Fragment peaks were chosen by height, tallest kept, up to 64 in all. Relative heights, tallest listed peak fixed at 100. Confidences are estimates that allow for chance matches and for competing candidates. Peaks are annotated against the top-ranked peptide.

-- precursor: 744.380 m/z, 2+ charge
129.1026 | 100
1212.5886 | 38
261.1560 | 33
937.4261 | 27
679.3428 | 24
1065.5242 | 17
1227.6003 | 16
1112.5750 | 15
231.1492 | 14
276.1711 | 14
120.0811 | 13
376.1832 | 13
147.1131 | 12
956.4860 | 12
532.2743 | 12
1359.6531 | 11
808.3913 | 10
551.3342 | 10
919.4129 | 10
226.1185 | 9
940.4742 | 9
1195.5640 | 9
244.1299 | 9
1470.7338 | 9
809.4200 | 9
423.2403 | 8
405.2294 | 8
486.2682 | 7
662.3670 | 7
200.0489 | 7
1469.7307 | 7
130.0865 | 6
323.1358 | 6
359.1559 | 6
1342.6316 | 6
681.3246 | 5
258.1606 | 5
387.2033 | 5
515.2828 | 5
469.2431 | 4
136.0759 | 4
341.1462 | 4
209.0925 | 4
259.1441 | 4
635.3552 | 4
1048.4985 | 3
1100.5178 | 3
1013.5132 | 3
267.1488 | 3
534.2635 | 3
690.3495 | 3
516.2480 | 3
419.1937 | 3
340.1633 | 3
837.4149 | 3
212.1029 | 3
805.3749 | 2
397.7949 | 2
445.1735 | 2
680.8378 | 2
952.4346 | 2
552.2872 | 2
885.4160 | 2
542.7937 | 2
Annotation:
| m/z | ion |
|---|---|
| 147.1131 | y1 +K |
| 261.1560 | y2 +N |
| 376.1832 | y3 +D |
| 532.2743 | y5 +GV |
| 679.3428 | y6 +F |
| 808.3913 | y7 +E |
| 937.4261 | y8 +E |
| 1065.5242 | y9 +K |
| 1212.5886 | y10 +F |
| 1359.6531 | y11 +F |
| 276.1711 | b2 +KF |
| 423.2403 | b3 +F |
| 551.3342 | b4 +K |
| 809.4200 | b6 +EE |
| 956.4860 | b7 +F |
| 1013.5132 | b8 +G |
| 1112.5750 | b9 +V |
| 1227.6003 | b10 +D |
| 129.1026 | y1-18 |
| 130.0865 | y1-17 |
| 244.1299 | y2-17 |
| 359.1559 | y3-17 |
| 919.4129 | y8-18 |
| 1048.4985 | y9-17 |
| 1195.5640 | y10-17 |
| 1342.6316 | y11-17 |
| 258.1606 | b2-18 |
| 259.1441 | b2-17 |
| 405.2294 | b3-18 |
| 662.3670 | b5-18 |
| 419.1937 | FGVD internal |
| 120.0811 | imm. F |
Candidate: KFFKEEFGVDNK
Estimated confidence: 0.99
Modifications: none
Chemical formula: C70H102N16O20
Monoisotopic mass: 1486.7456 Da
Measured neutral mass: 1486.745 Da
Order taken from the database: none

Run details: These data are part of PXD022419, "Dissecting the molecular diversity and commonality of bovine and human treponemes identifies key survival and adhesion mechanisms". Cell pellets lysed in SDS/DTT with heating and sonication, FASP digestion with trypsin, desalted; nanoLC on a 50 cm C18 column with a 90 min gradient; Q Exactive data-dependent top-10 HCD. Sample details: organism: Treponema phagedenis; material: cell pellet. Protease: trypsin. The experiment used Q Exactive as its mass spectrometer.